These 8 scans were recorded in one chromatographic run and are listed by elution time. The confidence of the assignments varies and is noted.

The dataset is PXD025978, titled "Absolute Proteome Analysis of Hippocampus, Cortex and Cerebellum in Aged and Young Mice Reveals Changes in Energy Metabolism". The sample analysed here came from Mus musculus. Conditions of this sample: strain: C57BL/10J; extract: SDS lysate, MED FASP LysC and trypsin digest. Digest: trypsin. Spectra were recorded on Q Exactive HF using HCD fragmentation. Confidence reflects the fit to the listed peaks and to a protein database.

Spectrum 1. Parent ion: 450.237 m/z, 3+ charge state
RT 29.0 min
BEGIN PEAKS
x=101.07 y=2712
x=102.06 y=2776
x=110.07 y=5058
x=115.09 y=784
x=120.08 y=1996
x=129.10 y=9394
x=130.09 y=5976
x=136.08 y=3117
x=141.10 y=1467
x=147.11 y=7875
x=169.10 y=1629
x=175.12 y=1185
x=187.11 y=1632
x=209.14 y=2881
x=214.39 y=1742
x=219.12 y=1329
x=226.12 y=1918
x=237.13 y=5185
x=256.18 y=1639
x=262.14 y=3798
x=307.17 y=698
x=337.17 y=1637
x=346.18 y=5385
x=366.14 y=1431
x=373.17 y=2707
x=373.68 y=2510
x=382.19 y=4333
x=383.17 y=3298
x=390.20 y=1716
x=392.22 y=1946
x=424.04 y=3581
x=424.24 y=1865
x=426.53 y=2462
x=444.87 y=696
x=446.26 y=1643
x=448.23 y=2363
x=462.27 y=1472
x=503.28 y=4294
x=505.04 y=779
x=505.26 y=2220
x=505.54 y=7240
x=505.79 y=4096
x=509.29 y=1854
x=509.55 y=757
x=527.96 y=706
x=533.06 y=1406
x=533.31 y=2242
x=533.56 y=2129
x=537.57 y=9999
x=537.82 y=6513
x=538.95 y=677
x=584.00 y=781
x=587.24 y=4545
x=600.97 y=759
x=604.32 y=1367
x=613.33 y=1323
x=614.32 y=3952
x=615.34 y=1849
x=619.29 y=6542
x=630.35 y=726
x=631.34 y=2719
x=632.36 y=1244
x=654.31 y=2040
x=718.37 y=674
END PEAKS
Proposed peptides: {"HVPGGGNVQIQN[Deamidated]K": "99%"}
Formula: C57H93N19O19; Share of listed intensity explained: 41%; Backbone bonds with an ion: 9 of 12; Protein match: Microtubule-associated protein 4 (Map4, P27546); Protein's organism: Mus musculus; Measured neutral mass: 1347.689 Da; Stretches of unproven order: H1-V2, P3-G5
Annotated peaks: y(1)-H2O at 129.10, y(1) at 147.11, b(7) at 619.29, y(1)-NH3 at 130.09, b(2) at 237.13, immonium H at 110.07, y(4) at 503.28, y(5)-NH3 at 614.32, y(2) at 262.14, internal-PGGGN at 383.17, a(2) at 209.14, y(5) at 631.34, immonium Q at 101.07, y(3)-NH3 at 373.17, b(5) at 448.23, b(6) at 505.26, y(3) at 390.20, b(8) at 718.37

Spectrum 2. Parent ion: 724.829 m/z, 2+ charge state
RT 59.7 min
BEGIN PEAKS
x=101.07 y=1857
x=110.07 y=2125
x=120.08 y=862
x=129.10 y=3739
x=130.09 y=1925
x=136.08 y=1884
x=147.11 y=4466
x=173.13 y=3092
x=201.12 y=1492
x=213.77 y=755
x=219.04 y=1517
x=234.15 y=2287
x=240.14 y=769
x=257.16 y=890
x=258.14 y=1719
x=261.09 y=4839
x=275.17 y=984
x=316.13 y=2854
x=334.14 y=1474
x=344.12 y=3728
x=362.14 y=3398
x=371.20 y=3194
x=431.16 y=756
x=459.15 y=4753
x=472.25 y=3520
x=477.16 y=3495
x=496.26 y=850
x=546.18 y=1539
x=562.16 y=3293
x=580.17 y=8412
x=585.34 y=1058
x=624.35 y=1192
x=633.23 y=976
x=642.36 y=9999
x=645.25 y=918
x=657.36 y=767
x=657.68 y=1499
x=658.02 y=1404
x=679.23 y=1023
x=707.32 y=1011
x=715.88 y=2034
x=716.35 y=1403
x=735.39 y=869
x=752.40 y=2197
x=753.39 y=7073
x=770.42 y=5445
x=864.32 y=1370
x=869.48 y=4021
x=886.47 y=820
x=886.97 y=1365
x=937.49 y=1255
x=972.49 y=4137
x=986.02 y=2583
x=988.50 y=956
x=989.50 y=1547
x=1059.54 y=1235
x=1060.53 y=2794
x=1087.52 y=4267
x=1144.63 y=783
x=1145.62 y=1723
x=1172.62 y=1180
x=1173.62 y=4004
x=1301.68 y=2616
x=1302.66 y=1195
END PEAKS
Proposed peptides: {"YN[Ammonia-loss]TDCVQGLTHSK": "75%"}
Measured neutral mass: 1447.643 Da
Annotated peaks: y(6) at 642.36, b(5) at 580.17, y(7)-NH3 at 753.39, y(7) at 770.42, b(2) at 261.09, b(4)-H2O at 459.15, y(1) at 147.11, y(10) at 1087.52, y(9) at 972.49, y(8) at 869.48, y(1)-H2O at 129.10, b(3)-H2O at 344.12, y(4) at 472.25, b(4) at 477.16, b(3) at 362.14, b(5)-H2O at 562.16, y(3) at 371.20, y(2) at 234.15, y(7)-H2O at 752.40, immonium H at 110.07, y(1)-NH3 at 130.09, immonium Y at 136.08, immonium Q at 101.07, internal-DC at 219.04, a(3) at 334.14, b(8) at 864.32, y(6)-H2O at 624.35, y(5) at 585.34, b(6) at 679.23

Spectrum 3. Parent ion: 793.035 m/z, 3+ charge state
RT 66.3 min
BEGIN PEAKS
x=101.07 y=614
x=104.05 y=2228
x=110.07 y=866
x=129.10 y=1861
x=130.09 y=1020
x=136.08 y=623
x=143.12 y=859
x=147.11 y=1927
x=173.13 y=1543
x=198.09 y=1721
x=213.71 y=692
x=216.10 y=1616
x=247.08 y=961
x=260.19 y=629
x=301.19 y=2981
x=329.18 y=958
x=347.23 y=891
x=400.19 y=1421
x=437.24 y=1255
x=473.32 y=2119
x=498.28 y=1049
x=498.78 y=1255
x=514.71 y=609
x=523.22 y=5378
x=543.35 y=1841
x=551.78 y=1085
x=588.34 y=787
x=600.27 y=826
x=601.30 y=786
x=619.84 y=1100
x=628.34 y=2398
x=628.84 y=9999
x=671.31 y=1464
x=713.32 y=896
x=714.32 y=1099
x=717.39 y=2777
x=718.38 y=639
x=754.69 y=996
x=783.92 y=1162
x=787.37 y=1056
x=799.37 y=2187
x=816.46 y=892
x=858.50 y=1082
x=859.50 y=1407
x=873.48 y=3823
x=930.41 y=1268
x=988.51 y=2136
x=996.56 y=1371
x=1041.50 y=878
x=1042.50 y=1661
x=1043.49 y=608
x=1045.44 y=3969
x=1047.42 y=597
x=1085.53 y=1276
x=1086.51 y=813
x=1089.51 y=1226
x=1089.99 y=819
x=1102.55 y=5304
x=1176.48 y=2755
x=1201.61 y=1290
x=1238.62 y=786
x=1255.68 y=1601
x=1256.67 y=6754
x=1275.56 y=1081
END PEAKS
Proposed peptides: {"N[Deamidated]QREAAQMDMVNDGVEDLRGK": "85%", "NQ[Deamidated]REAAQMDMVNDGVEDLRGK": "5%"}
The site of the modification is ambiguous.
Formula: C94H157N31O37S2; Share of listed intensity explained: 51%; Backbone bonds with an ion: 16 of 20; Protein match: Glutathione S-transferase P 1 (Gstp1, P19157); Protein's organism: Mus musculus; Measured neutral mass: 2376.083 Da; Stretches of unproven order: Q2-R3, E4-A5, L18-G20
Annotated peaks (best match): b(9)++ at 523.22, y(10) at 1102.55, b(9) at 1045.44, y(8) at 873.48, y(6) at 717.39, b(10) at 1176.48, immonium M at 104.05, b(7) at 799.37, y(9) at 988.51, y(4) at 473.32, y(1) at 147.11, y(1)-H2O at 129.10, a(2) at 216.10, b(6) at 671.31, b(3) at 400.19, y(11) at 1201.61, y(10)-NH3 at 1085.53, b(8) at 930.41, y(8)++ at 437.24, y(10)++ at 551.78, b(11) at 1275.56, prec-NH3+++ at 787.37, y(1)-NH3 at 130.09, y(20)+++ at 754.69, internal-MD at 247.08, y(7) at 816.46, b(5) at 600.27, y(5) at 588.34, immonium Q at 101.07, b(9)-NH3++ at 514.71

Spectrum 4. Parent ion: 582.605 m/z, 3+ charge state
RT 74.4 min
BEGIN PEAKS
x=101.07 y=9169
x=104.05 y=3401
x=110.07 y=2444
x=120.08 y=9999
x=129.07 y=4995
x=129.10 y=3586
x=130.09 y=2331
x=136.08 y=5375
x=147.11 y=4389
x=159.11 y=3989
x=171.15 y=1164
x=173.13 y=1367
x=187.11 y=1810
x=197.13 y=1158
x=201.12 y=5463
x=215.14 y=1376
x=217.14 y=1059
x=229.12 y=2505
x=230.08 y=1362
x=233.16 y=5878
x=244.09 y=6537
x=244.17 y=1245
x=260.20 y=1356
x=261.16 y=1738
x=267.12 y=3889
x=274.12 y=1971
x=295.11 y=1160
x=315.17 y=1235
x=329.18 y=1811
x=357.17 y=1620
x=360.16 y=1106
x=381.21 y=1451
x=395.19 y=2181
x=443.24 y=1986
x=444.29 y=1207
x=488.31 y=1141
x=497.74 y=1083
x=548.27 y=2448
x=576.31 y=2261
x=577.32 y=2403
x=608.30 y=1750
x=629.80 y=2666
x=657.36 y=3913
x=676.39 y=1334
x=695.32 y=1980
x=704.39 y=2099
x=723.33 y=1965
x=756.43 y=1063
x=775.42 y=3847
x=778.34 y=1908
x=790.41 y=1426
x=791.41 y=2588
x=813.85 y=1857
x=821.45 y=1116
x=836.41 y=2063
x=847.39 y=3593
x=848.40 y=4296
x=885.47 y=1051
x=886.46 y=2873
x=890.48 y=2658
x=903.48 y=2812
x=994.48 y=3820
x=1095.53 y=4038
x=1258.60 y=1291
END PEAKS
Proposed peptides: {"GADIMYTGTLDCW[Oxidation]RK": "70%"}
Measured neutral mass: 1744.793 Da
Annotated peaks: a(2) at 101.07, b(3) at 244.09, immonium Y at 136.08, b(2) at 129.07, y(1) at 147.11, y(9) at 1095.53, y(8) at 994.48, y(1)-H2O at 129.10, immonium M at 104.05, y(10)++ at 629.80, y(9)++ at 548.27, y(1)-NH3 at 130.09, y(6) at 836.41, y(11)++ at 695.32, y(5) at 723.33, a(4) at 329.18, y(4) at 608.30, b(4) at 357.17, y(10) at 1258.60, internal-DIM at 360.16, y(8)++ at 497.74

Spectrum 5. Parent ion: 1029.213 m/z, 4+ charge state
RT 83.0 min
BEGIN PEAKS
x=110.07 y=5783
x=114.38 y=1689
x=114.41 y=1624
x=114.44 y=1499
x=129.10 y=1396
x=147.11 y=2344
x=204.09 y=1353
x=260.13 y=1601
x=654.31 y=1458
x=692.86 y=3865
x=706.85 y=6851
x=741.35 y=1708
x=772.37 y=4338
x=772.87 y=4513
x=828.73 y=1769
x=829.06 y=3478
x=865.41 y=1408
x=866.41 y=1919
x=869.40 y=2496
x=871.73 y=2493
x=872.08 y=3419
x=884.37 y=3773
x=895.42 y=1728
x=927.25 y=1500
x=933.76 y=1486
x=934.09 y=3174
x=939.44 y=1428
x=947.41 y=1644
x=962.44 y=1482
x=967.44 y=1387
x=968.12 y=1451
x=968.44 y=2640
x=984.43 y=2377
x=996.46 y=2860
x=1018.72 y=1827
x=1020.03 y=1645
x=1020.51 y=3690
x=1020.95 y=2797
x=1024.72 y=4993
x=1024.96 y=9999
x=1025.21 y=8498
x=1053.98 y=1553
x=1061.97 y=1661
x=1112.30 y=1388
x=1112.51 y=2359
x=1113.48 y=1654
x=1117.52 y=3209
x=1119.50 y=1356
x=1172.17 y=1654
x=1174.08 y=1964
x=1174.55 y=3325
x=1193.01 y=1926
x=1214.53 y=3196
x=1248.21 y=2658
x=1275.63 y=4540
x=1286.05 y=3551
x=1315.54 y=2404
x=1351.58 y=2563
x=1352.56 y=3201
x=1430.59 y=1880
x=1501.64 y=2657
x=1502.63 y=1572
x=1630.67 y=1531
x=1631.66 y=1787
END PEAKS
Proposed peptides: {"TGTLTQN[Deamidated]RMTVAHMWFDNQIHEADTTEDQSGTSFDK": "90%", "TGTLTQ[Deamidated]NRMTVAHMWFDNQIHEADTTEDQSGTSFDK": "10%"}
The site of the modification is ambiguous.
Formula: C173H261N49O64S2; Share of listed intensity explained: 65%; Backbone bonds with an ion: 19 of 35; Protein match: Sodium/potassium-transporting ATPase subunit alpha-3 (Atp1a3, Q6PIC6); Protein's organism: Mus musculus; Measured neutral mass: 4112.823 Da; Stretches of unproven order: T1-T3, L4-A12, F16-D17, N18-Q19, G31-D35
Annotated peaks (best match): prec-NH3++++ at 1024.96, prec-NH3++++ isotope at 1025.21, b(13)++ at 706.85, immonium H at 110.07, prec-H2O++++ at 1024.72, b(12) at 1275.63, b(14)++ isotope at 772.87, b(14)++ at 772.37, y(16)++ at 884.37, y(22)++ at 1286.05, b(19)++ at 1117.52, y(11) at 1214.53, b(24)+++ isotope at 934.09, b(17)++ at 996.46, y(14) at 1501.64, y(23)++ at 1351.58, y(8) at 869.40, b(22)+++ at 871.73, y(12) at 1315.54, y(9) at 984.43, y(1) at 147.11, y(21)++ at 1193.01, y(13) at 1430.59, y(15) isotope at 1631.66, b(21)+++ at 828.73, b(23)+++ at 895.42, y(7) at 741.35, y(19)++ at 1061.97, y(10) at 1113.48, b(3) at 260.13, y(15) at 1630.67, b(24)+++ at 933.76, y(6) at 654.31, b(15)++ at 865.41, y(1)-H2O at 129.10, b(25)+++ at 967.44

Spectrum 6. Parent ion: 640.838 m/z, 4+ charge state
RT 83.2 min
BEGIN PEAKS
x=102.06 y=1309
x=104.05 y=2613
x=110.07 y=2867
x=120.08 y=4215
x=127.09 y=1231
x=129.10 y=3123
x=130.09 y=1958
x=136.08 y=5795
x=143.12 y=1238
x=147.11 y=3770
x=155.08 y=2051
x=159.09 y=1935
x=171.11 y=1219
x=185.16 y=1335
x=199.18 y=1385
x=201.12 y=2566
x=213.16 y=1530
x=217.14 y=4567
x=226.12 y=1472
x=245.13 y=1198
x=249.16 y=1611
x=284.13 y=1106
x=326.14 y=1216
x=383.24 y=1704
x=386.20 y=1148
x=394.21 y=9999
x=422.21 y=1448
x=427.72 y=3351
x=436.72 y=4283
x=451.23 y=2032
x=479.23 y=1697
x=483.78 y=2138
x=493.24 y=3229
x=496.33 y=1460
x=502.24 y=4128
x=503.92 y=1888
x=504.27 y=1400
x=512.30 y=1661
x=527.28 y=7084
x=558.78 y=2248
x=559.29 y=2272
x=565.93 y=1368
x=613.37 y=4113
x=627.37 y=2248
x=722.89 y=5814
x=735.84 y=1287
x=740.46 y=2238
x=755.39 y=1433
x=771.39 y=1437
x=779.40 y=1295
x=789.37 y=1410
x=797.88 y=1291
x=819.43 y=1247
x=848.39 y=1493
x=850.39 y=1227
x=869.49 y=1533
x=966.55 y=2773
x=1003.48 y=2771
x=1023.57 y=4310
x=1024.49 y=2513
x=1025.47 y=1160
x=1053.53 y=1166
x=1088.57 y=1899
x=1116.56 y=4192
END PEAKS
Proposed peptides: {"YGGRHTVTMIPGD[Dehydrated]GIGPELMLHVK": "85%"}
Formula: C114H182N32O31S2; Share of listed intensity explained: 63%; Backbone bonds with an ion: 12 of 23; Protein match: Isocitrate dehydrogenase [NAD] subunit gamma 1, mitochondrial (Idh3g, P70404); Protein's organism: Mus musculus; Measured neutral mass: 2559.323 Da; Stretches of unproven order: Y1-V7, P11-I15, H22-V23
Annotated peaks: y(14)++ at 722.89, immonium Y at 136.08, internal-MI-CO at 217.14, y(9) at 1023.57, b(8)++ at 436.72, b(10) at 1116.56, b(9)++ at 502.24, y(1) at 147.11, b(8)-H2O++ at 427.72, b(9)-H2O++ at 493.24, y(1)-H2O at 129.10, immonium H at 110.07, y(8) at 966.55, b(9) at 1003.48, immonium M at 104.05, internal-TV at 201.12, b(20)-NH3++ at 1024.49, b(10)++ isotope at 559.29, b(10)++ at 558.78, y(5) at 627.37, y(6) at 740.46, y(8)++ at 483.78, internal-PG at 155.08, y(1)-NH3 at 130.09, a(10) at 1088.57, y(3) at 383.24, internal-PGD[Dehydrated]GIG at 479.23, y(7) at 869.49, y(4) at 496.33, internal-PGD[Dehydrated]GI at 422.21, b(7) at 771.39, immonium E at 102.06, internal-GI-CO at 143.12, internal-PG-CO at 127.09, internal-GI at 171.11, internal-MI at 245.13, b(7)++ at 386.20, internal-GPE at 284.13

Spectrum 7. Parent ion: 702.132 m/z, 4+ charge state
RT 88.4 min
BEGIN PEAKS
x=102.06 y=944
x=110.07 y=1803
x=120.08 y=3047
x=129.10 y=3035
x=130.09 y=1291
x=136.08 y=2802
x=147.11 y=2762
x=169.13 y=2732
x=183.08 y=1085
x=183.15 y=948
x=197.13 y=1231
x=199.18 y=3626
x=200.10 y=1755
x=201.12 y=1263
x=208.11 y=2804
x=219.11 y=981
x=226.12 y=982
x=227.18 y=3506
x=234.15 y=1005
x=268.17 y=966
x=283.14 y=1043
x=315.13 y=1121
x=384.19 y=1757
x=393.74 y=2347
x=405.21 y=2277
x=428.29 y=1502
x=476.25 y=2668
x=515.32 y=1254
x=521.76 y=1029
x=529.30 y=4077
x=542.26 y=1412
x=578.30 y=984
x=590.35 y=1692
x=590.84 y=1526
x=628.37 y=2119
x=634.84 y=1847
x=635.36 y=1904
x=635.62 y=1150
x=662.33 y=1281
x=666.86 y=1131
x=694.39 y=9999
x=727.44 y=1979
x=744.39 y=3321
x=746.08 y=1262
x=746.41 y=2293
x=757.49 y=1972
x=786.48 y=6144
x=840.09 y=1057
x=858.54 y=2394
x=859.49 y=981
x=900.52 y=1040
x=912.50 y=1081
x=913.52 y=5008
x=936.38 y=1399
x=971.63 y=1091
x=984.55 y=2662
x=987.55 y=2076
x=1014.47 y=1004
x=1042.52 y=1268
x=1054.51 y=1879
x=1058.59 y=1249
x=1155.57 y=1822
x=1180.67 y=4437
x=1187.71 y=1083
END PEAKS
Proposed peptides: {"LIIVEGCQRQGAIVAVTGD[Dehydrated]GVNDSPALK": "35%"}
Measured neutral mass: 2804.499 Da
Annotated peaks: a(2) at 199.18, b(2) at 227.18, y(7) at 744.39, y(1)-H2O at 129.10, y(1) at 147.11, y(11) at 1054.51, b(12)++ at 634.84, y(12) at 1155.57, y(4) at 428.29, y(1)-NH3 at 130.09, y(5) at 515.32, immonium E at 102.06

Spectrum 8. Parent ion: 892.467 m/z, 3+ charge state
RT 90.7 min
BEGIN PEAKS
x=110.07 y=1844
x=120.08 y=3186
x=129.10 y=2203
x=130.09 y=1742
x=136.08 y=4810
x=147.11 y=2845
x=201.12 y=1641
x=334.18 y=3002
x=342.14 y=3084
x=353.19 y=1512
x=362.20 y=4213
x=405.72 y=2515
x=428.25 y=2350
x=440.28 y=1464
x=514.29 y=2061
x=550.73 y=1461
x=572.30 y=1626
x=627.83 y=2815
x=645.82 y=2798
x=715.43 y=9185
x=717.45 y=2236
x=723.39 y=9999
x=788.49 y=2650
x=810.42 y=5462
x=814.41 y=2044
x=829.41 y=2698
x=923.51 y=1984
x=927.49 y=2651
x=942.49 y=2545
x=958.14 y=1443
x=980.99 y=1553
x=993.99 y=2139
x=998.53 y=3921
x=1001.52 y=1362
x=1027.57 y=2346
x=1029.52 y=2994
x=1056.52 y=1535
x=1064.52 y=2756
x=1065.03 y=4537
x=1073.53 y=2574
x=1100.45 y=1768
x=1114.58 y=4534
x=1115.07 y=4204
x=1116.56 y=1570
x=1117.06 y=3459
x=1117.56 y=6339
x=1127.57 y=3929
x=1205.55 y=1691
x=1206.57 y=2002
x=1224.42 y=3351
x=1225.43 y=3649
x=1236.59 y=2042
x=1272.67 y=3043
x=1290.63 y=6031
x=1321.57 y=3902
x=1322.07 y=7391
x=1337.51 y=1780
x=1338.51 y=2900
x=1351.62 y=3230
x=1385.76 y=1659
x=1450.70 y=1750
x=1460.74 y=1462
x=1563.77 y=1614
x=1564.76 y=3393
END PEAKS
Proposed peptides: {"GLFRAAVPSGASTGIYEALELRD[Dehydrated]GDK": "15%", "GLFRAAVPSGASTGIYEALELRDGD[Dehydrated]K": "15%", "GLFRAAVPSGASTGIYEALE[Dehydrated]LRDGDK": "5%"}
The site of the modification is ambiguous.
Measured neutral mass: 2674.379 Da
Annotated peaks (best match): b(7) at 715.43, y(11) at 1290.63, immonium Y at 136.08, y(10) at 1127.57, y(9) at 998.53, immonium F at 120.08, b(14) at 1272.67, y(6)-H2O++ at 334.18, y(1) at 147.11, b(14)-H2O++ at 627.83, y(11)++ at 645.82, y(8) at 927.49, b(11) at 1027.57, y(1)-H2O at 129.10, b(11)++ at 514.29, y(7) at 814.41, y(1)-NH3 at 130.09, b(15) at 1385.76, y(19)++ at 980.99, y(13) at 1460.74